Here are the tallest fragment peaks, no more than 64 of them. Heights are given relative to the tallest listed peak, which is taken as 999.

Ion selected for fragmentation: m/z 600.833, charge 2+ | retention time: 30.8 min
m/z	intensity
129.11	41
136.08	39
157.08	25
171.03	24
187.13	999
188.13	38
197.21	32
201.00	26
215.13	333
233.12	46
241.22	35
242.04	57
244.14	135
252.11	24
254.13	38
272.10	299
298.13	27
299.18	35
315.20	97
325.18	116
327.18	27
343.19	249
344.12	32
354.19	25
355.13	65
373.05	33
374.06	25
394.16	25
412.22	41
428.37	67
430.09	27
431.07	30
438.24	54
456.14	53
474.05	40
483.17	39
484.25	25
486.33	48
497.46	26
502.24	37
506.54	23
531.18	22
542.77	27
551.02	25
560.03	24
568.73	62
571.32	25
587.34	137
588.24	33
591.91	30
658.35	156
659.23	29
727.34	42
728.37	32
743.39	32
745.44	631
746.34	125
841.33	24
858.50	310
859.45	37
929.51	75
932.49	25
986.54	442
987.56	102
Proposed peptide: TLGAISATNQPK (99%)
Theoretical neutral mass: 1199.6510 Da
Intensity explained: 78%
Backbone bonds with an ion: 7 of 11
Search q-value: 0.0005
From protein: Acetylornithine aminotransferase (argD, A0A147JA06)
Location: 134-145
Residues the ladder does not order: T1-L2, N9-K12
Explained peaks:
486.33 → y4
587.34 → y5
658.35 → y6
745.44 → y7
858.50 → y8
986.54 → y10
215.13 → b2
272.10 → b3
343.19 → b4
129.11 → y1-18
354.19 → y3-18
727.34 → y7-18
197.21 → b2-18
254.13 → b3-18
325.18 → b4-18
438.24 → b5-18
187.13 → a2
315.20 → a4
428.37 → a5
244.14 → y2 or a3
588.24 → y5+i
659.23 → y6+i
746.34 → y7+i
859.45 → y8+i
987.56 → y10+i

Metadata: Species in the dataset: Rhizobium sp. Leaf68 and Sphingomonas sp. Leaf257. Digest: trypsin. Instrument: Orbitrap Fusion (fragmentation by HCD). Expect fragment mass errors of up to 0.5 m/z.